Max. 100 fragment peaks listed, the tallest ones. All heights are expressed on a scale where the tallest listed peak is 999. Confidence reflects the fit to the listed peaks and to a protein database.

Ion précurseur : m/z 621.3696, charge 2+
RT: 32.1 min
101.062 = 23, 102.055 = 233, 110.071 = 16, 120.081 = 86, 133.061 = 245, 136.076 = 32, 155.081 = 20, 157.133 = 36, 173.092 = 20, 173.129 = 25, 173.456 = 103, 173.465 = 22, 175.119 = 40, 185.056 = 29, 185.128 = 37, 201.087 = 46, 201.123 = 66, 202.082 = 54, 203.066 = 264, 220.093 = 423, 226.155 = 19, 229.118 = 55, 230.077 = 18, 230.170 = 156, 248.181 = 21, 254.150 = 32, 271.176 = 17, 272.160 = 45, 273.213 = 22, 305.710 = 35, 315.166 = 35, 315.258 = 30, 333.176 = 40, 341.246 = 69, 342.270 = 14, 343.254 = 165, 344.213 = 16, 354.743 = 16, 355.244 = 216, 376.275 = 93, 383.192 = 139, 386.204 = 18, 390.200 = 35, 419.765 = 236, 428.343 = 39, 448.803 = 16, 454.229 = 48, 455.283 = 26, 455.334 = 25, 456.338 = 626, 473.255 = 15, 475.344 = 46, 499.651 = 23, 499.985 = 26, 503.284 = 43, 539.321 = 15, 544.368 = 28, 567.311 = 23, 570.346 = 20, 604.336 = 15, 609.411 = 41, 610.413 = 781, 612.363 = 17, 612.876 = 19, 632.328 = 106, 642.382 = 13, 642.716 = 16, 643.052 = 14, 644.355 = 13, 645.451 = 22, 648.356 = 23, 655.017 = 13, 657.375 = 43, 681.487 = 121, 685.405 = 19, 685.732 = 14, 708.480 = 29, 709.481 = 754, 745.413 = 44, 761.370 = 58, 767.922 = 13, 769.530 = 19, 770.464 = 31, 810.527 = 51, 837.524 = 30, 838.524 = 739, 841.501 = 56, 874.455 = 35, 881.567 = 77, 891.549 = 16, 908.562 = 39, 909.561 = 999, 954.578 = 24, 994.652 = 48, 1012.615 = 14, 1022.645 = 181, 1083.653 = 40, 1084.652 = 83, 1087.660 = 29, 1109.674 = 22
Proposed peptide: (tmt)-ILPGVEALSN, near certain, 99%
Modifications: a TMT 6/10/11-plex tag on the N-terminus | Explained intensity: 75% | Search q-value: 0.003 | Order not shown by the fragments: P3-G4
Fragment assignments: 133.06: y1, 220.09: y2, 333.18: y3, 632.33: y6, 343.25: b1, 456.34: b2, 610.41: b4, 709.48: b5, 838.52: b6, 909.56: b7, 1022.65: b8, 1109.67: b9, 202.08: y2-H2O, 203.07: y2-NH3, 315.17: y3-H2O, 386.20: y4-H2O, 891.55: b7-H2O, 315.26: a1, 428.34: a2, 681.49: a5, 810.53: a6, 881.57: a7, 994.65: a8, 612.36: prec-H2O++, 155.08: internal PG, 157.13: internal AL-CO, 173.09: internal EA-CO, 173.13: internal LS-CO, 185.13: internal AL, 201.09: internal EA, 201.12: internal LS, 229.12: internal VE, 254.15: internal PGV, 272.16: internal ALS, 383.19: internal PGVE, 454.23: internal PGVEA, 567.31: internal PGVEAL, 102.06: immonium E, 230.17: intact tag

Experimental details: The sample under study is from Homo sapiens. Sample conditions: material: sperm from semen; clinical group: normal. The digest was prepared with trypsin. Mass spectrometer: Orbitrap Fusion. Fragmentation method: HCD.